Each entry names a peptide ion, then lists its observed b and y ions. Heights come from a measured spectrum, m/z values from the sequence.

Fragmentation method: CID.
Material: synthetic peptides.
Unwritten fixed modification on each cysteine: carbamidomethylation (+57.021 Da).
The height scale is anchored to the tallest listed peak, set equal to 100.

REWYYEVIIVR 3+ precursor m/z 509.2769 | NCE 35
(175.119,3) <y1>
(194.139,1) <y3^2>
(250.681,11) <y4^2>
(274.187,26) <y2>
(286.151,1) <b2>
(300.216,19) <y5^2>
(318.150,1) <b4^2>
(364.737,6) <y6^2>
(387.271,73) <y3>
(399.682,13) <b5^2>
(446.269,8) <y7^2>
(464.203,35) <b6^2>
(472.230,3) <b3>
(500.355,100) <y4>
(513.738,16) <b7^2>
(527.800,1) <y8^2>
(570.280,50) <b8^2>
(599.424,31) <y5>
(626.822,41) <b9^2>
(635.294,27) <b4>
(676.356,12) <b10^2>
(685.361,1) <y10^2>
(728.466,16) <y6>
(798.357,14) <b5>
(891.530,1) <y7>
(927.400,37) <b6>
(1026.468,19) <b7>
(1139.552,2) <b8>
(1252.636,1) <b9>

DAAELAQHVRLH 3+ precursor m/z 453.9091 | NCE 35
(156.077,12) <y1>
(187.071,100) <b2>
(213.135,16) <y3^2>
(258.108,32) <b3>
(262.669,3) <y4^2>
(269.161,4) <y2>
(331.198,7) <y5^2>
(387.151,39) <b4>
(418.698,22) <b8^2>
(425.262,30) <y3>
(468.233,4) <b9^2>
(500.235,15) <b5>
(524.330,7) <y4>
(546.283,6) <b10^2>
(571.272,6) <b6>
(602.825,15) <b11^2>
(622.847,12) <y11^2>
(661.389,6) <y5>
(699.331,3) <b7>
(789.448,2) <y6>
(836.390,1) <b8>
(860.485,1) <y7>
(935.458,1) <b9>
(973.569,1) <y8>
(1091.559,1) <b10>
(1102.612,1) <y9>

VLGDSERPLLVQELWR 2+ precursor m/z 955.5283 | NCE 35
(361.198,3) <y2>
(385.208,2) <b4>
(472.240,1) <b5>
(474.282,11) <y3>
(484.264,2) <b9^2>
(528.814,1) <y8^2>
(577.340,3) <y9^2>
(590.340,2) <b11^2>
(601.283,2) <b6>
(603.325,4) <y4>
(654.370,2) <b12^2>
(655.391,20) <y10^2>
(719.912,5) <y11^2>
(731.383,6) <y5>
(757.384,14) <b7>
(763.428,100) <y12^2>
(775.433,3) <b14^2>
(820.941,7) <y13^2>
(830.452,7) <y6>
(849.452,7) <y14^2>
(854.437,4) <b8>
(868.473,7) <b15^2>
(905.994,2) <y15^2>
(943.536,8) <y7>
(967.521,3) <b9>
(1056.620,3) <y8>
(1080.605,5) <b10>
(1153.673,41) <y9>
(1179.673,9) <b11>
(1307.732,3) <b12>
(1309.774,1) <y10>
(1436.774,12) <b13>
(1438.817,2) <y11>
(1525.849,1) <y12>
(1549.858,6) <b14>
(1640.875,1) <y13>
(1697.897,1) <y14>
(1735.938,6) <b15>